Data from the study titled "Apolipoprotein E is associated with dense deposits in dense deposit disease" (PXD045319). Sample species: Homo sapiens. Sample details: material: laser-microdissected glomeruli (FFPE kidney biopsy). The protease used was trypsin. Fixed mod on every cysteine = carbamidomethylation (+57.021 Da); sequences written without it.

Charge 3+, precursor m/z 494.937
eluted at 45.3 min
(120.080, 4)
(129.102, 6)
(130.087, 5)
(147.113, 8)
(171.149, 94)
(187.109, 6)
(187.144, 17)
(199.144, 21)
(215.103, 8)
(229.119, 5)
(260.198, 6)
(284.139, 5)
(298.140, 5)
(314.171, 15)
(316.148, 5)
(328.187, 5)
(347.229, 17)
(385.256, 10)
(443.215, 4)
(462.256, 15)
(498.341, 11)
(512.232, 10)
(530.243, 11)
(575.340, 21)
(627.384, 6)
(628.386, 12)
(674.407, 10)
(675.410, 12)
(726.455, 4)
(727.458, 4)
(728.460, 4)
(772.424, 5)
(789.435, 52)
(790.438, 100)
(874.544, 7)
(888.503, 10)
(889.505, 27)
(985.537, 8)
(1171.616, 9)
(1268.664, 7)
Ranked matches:
#1 TIPWLEDRVPQ(deam)K (80%)
Fragment ions: 147.113 y1, 187.109 y3²⁺, 628.386 y5, 985.537 y8, 1171.616 y9, 1268.664 y10, 129.102 y1-H2O, 130.087 y1-NH3, 187.144 a2